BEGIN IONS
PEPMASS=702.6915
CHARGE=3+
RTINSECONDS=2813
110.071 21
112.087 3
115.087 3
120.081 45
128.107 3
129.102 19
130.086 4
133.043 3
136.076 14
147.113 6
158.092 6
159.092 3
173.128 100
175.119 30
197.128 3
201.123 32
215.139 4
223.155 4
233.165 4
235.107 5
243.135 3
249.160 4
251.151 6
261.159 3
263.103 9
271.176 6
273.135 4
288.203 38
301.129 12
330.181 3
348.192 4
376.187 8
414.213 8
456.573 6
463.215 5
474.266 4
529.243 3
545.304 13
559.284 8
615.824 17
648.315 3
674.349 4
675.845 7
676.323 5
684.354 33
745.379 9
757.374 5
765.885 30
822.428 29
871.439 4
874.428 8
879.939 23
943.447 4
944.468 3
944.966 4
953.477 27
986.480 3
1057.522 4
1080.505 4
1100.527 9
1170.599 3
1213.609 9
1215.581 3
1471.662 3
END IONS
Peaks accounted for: 175.119 is y1; 288.203 is y2; 474.266 is y4; 545.304 is y5; 674.349 is y6; 745.379 is y7; 874.428 is y8; 559.284 is y10^2+; 615.824 is y11^2+; 684.354 is y12^2+; 765.885 is y13^2+; 822.428 is y14^2+; 879.939 is y15^2+; 953.477 is y16^2+; 201.123 is b2; 348.192 is b3; 463.215 is b4; 158.092 is y1-NH3; 271.176 is y2-NH3; 1100.527 is y10-NH3; 1213.609 is y11-NH3; 675.845 is y12-NH3^2+; 757.374 is y13-NH3^2+; 944.468 is y16-H2O^2+; 944.966 is y16-NH3^2+; 330.181 is b3-H2O; 173.128 is a2; 215.139 is int(EL-CO); 223.155 is int(HL-CO); 233.165 is int(LF-CO); 235.107 is int(FD-CO); 243.135 is int(EL); 251.151 is int(HL); 261.159 is int(LF); 263.103 is int(FD); 273.135 is int(YH-CO); 301.129 is int(YH); 376.187 is int(LFD); 414.213 is int(IYH); 529.243 is int(DIYH); 110.071 is immonium H; 112.087 is immonium R-NH3; 120.081 is immonium F; 136.076 is immonium Y
Match: SLFDIYHLSREAEAGELR 99%
Formula: C93H144N26O30
Monoisotopic mass: 2105.0542 Da
Intensity explained: 87%
Backbone bonds with an ion: 14 of 17
Residues whose order the peaks leave open: S1-L2, S9-R10, G15-E16

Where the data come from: Conditions of this sample: run type: standard. The experiment used HCD for fragmentation. The peptides are synthetic standards.